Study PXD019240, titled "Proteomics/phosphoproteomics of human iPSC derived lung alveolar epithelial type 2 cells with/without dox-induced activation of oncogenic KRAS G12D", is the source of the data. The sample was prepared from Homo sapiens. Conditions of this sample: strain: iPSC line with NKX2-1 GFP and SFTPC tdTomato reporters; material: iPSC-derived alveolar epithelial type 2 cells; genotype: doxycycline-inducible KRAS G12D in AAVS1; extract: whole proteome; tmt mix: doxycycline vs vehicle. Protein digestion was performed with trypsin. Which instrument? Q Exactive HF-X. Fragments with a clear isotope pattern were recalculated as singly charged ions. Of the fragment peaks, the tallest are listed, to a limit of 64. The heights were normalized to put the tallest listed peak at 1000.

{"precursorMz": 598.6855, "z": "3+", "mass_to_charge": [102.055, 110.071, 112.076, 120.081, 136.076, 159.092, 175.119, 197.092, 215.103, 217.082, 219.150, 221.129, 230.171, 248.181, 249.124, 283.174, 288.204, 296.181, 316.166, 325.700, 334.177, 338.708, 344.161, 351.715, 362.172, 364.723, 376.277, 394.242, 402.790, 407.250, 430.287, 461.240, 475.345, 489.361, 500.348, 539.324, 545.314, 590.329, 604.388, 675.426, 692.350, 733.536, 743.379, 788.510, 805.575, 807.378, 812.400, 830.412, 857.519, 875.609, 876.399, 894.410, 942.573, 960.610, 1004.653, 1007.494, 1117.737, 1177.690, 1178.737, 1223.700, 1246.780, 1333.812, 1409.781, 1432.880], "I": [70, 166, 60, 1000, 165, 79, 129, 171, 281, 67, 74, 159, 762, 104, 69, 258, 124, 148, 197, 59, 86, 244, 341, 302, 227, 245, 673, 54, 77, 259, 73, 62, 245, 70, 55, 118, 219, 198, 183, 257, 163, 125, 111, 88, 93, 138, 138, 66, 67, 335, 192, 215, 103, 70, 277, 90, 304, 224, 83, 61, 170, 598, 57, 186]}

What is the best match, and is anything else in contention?
(ac)-ATFVSELEAAK(tmt)K(tmt)
Est. probability: 99%

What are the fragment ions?
imm F 120.081
intact tag 230.171
y1 376.277
y8 1333.812
b3-H2O 344.161
y4 875.609
y6 1117.737
b2 215.103
y5 1004.653
b3 362.172
y9 1432.880
b2-H2O 197.092
y7 1246.780
internal TF-CO 221.129
y2 733.536
a3 334.177
y3^2+ 402.790
imm E 102.055
internal TF 249.124
internal SE 217.082
b4 461.240

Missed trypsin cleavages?
After K11; 1 in total.

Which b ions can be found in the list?
b2, b3 and b4.